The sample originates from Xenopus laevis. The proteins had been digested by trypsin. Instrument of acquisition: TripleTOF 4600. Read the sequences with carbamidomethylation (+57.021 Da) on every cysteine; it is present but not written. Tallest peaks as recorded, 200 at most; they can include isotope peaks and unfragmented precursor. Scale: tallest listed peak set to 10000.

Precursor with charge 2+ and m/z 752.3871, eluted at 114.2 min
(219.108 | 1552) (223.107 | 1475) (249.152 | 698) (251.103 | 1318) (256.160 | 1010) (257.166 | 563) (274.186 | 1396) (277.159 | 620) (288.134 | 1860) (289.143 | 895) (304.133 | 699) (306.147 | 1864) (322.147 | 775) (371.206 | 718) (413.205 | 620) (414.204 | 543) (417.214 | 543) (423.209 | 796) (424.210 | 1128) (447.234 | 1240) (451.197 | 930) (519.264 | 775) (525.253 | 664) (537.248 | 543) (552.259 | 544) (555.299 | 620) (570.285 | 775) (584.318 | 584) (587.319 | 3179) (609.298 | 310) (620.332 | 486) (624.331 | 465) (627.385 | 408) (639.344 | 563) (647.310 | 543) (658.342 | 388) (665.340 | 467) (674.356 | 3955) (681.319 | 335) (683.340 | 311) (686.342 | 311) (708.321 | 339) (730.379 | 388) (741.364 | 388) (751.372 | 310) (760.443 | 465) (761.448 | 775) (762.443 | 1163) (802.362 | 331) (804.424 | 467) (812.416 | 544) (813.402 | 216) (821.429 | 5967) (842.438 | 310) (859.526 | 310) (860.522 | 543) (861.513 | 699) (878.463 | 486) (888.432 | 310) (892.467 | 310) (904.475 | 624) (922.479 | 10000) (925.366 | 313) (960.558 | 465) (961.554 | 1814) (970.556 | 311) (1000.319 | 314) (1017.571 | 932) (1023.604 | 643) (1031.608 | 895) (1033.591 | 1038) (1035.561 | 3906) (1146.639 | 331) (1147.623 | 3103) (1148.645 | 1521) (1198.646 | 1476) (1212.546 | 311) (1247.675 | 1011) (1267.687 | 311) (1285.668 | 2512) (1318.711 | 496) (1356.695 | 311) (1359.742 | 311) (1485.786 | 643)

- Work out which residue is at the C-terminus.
  Arginine (R)

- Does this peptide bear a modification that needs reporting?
  No modifications to list.

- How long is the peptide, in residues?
  Its length is 13 residues.

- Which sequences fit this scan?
  1. FASYLTFSPSEVR (99%)

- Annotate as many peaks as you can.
  y(2) (274.186), int. YL (277.159), b(3)-H2O (288.134), b(3) (306.147), int. PSEV (413.205), b(4)-H2O (451.197), y(5)-NH3 (570.285), y(5) (587.319), b(6)-H2O (665.340), y(6) (674.356), b(6) (683.340), b(7)-H2O (812.416), y(7) (821.429), y(8)-H2O (904.475), y(8) (922.479), y(9) (1035.561), y(10) (1198.646), b(11)-H2O (1212.546), y(11) (1285.668), y(12) (1356.695)